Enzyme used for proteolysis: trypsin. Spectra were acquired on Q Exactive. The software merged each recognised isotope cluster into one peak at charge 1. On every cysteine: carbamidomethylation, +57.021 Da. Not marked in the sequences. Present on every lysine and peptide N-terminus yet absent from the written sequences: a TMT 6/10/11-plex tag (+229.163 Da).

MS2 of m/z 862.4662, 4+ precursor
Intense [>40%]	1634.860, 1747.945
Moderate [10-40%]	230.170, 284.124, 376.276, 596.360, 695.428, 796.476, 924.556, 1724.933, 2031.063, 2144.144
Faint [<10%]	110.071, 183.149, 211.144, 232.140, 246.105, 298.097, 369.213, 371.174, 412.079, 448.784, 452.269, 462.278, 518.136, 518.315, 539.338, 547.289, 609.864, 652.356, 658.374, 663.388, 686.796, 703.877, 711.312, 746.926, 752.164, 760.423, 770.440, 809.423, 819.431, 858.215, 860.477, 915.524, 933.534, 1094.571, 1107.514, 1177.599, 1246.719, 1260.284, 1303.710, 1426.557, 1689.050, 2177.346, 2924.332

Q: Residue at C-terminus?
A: K, that is, lysine.

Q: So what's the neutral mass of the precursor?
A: (m/z − 1.00728) × 4 = 3445.836 Da.

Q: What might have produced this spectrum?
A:
1) SYSKPPQCLDIPADLPLCHTVGYK	near certain, 99%

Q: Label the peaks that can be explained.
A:
376.28 y1
539.34 y2
596.36 y3
695.43 y4
796.48 y5
933.53 y6
547.29 y7++
1303.71 y9
652.36 y9++
809.42 y19+++
924.56 b4
1246.72 b7
703.88 b8++
760.42 b9++
1634.86 b10
1747.95 b11
2031.06 b14
2144.14 b15
915.52 y6-H2O
452.27 a2
858.22 p-NH3++++
183.15 int. IP-CO
211.14 int. IP
284.12 int. PAD
298.10 int. CH
371.17 int. PLC
711.31 int. PPQCLD
110.07 immonium H
230.17 whole tag

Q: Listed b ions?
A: b4, b7, b8, b9, b10, b11, b14 and b15.

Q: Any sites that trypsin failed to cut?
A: Zero missed sites.

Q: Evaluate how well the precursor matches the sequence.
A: Against the calculated m/z of 862.4659, the error is +0.3 ppm.